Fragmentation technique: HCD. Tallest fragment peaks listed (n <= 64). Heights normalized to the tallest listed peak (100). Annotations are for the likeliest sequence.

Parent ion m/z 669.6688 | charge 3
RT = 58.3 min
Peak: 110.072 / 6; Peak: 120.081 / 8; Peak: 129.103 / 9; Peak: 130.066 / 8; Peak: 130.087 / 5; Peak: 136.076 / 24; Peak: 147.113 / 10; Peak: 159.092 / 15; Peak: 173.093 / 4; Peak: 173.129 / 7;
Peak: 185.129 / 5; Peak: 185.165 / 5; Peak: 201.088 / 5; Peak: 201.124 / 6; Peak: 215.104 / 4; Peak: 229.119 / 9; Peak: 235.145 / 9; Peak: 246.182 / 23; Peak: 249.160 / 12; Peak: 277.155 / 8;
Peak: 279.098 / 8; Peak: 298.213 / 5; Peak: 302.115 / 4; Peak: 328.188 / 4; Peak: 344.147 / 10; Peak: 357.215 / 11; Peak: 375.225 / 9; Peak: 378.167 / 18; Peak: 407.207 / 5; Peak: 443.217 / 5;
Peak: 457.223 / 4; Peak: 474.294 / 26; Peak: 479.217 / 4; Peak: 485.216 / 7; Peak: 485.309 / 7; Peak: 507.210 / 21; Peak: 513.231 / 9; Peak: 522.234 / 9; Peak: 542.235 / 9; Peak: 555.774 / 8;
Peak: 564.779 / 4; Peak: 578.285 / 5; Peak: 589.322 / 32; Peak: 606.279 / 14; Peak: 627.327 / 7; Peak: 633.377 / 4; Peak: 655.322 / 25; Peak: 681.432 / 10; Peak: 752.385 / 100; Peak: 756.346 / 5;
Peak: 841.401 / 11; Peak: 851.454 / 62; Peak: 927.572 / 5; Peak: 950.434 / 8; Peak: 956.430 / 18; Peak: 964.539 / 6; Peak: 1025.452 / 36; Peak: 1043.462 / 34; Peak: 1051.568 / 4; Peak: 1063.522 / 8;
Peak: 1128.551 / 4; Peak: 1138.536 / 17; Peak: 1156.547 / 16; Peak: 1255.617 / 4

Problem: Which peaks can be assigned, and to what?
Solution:
- 147.113: y1 +K
- 246.182: y2 +V
- 375.225: y3 +E
- 474.294: y4 +V
- 589.322: y5 +D
- 752.385: y6 +Y
- 851.454: y7 +V
- 964.539: y8 +L
- 1051.568: y9 +S
- 201.088: b2 +AE
- 485.216: b4 +FH
- 542.235: b5 +G
- 655.322: b6 +L
- 841.401: b7 +W
- 956.430: b8 +D
- 1043.462: b9 +S
- 522.234: b9(2+)
- 1156.547: b10 +L
- 1255.617: b11 +V
- 129.103: y1-18
- 130.087: y1-17
- 357.215: y3-18
- 1025.452: b9-18
- 513.231: b9-18(2+)
- 1138.536: b10-18
- 173.093: a2
- 457.223: a4
- 627.327: a6
- 1128.551: a10
- 173.129: SL-28 internal
- 201.124: SL internal
- 215.104: DV internal
- 229.119: VE internal
- 279.098: YD internal
- 302.115: WD internal
- 328.188: VEV internal
- 344.147: DVE internal
- 378.167: VYD internal
- 443.217: DVEV internal
- 507.210: YDVE internal
- 110.072: H immonium
- 120.081: F immonium
- 136.076: Y immonium
- 159.092: W immonium

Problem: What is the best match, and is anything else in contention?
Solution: AEFHGLWDSLVYDVEVK - 0.99

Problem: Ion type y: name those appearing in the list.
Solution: y1, y2, y3, y4, y5, y6, y7, y8 and y9.